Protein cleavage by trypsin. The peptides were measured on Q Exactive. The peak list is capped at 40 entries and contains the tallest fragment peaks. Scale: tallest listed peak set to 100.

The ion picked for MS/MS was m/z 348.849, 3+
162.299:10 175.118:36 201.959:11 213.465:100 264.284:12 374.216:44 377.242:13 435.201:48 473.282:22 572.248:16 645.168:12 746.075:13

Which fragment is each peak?
y1 +R 175.118 | y3 +AQ 374.216 | y4 +V 473.282 | b3 +RYD 435.201 | b4 +H 572.248

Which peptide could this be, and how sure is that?
RYDHVAQR
P(correct): 99%

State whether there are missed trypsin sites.
1; cleavage was missed after R1.

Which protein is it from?
Monoacylglycerol lipase (Rv0183, O07427), residues 45 to 52.

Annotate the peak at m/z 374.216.
That peak, m/z 374.216, is y3: the last 3 residues (AQR), charge 1+.